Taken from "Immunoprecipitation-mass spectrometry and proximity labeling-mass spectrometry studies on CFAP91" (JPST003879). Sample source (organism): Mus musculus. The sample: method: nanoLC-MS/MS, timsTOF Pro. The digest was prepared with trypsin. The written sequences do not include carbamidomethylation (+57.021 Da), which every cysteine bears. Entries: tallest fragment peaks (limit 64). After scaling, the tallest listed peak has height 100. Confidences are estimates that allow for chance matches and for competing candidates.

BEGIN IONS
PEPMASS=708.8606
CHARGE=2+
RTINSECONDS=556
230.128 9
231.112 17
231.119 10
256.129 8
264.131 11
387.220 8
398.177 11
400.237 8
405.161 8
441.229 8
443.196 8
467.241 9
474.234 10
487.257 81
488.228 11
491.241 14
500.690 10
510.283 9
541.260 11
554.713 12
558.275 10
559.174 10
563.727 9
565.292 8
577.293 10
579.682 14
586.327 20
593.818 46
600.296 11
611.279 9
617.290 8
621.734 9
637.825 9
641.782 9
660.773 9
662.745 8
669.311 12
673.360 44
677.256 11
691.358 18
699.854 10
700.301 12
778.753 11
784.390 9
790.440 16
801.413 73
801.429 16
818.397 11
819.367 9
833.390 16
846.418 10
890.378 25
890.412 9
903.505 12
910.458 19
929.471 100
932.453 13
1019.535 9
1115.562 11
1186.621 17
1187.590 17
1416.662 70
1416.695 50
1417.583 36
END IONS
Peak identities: 487.257 [y5]; 586.327 [y6]; 673.360 [y7]; 801.429 [y8]; 929.471 [y9]; 1115.562 [y10]; 558.275 [y10 2+]; 231.119 [b2]; 488.228 [b4]; 784.390 [y8-NH3]; 699.854 [prec-H2O 2+]; 1416.695 [prec]
Match: VMAWQQSVPSGAR
Certainty: 0.90
Modified residues: none
Cleavages seen: 7 of 12
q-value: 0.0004
Source protein: Ciliogenesis-associated TTC17-interacting protein (Catip, B9EKE5)
Species: Mus musculus
Measured neutral mass: 1415.707 Da
Stretches of unproven order: V1-M2, P9-R13